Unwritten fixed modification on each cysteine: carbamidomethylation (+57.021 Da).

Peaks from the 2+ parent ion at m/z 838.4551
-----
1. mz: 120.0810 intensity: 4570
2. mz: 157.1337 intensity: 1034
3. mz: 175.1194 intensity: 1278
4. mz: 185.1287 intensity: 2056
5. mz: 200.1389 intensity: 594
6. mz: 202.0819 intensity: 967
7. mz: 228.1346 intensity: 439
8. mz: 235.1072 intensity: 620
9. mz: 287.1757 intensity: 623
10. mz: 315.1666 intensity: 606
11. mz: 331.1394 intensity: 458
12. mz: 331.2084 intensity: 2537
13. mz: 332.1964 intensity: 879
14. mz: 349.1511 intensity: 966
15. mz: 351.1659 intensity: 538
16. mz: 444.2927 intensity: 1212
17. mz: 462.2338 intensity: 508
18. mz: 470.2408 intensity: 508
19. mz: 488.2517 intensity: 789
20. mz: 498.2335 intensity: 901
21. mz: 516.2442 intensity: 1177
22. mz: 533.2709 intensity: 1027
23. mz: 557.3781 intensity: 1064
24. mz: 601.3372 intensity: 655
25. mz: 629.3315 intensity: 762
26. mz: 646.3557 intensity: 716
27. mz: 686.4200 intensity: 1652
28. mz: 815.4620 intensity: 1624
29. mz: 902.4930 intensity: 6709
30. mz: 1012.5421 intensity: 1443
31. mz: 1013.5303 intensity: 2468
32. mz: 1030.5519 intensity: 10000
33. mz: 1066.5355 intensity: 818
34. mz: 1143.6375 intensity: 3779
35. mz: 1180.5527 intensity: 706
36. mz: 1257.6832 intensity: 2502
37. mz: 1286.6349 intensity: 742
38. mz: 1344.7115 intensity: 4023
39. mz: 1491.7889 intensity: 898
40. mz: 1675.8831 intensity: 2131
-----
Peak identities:
120.08 F immonium
157.13 a2+
175.12 y1+
185.13 b2+
200.14 int. NI-CO
202.08 int. SN
228.13 int. NI
235.11 int. FS
315.17 int. SNI
331.14 int. FSN-H2O
331.21 y3+
332.20 b3+
349.15 int. FSN
444.29 y4+
462.23 int. FSNI
516.24 b5-NH3+
533.27 b5+
557.38 y5+
646.36 b6+
686.42 y6+
815.46 y7+
902.49 y8+
1012.54 y9-H2O+
1013.53 y9-NH3+
1030.55 y9+
1143.64 y10+
1257.68 y11+
1344.71 y12+
1491.79 y13+
Interpretation: LAFSNIQSEELLGVR
Match confidence: very strong, 99%
PTMs: none | Mass error: +0.9 ppm | Share of listed intensity explained: 86% | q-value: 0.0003 | Observed mass: 1674.896 Da | Order not shown by the fragments: L1-A2, G13-V14

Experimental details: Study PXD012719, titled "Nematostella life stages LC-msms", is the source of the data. The sample was taken from Nematostella vectensis. Eggs dejellied with cysteine; lysis in 8 M urea/ammonium bicarbonate, DTT/iodoacetamide, trypsin digestion, C18 StageTip desalting; nanoUHPLC 180-min gradient on 50 cm PepMap C18, Q Exactive Plus, data-dependent top-15 HCD. Digest: trypsin. Multiply charged fragments may be listed at their singly charged m/z, since the data were charge-deconvoluted.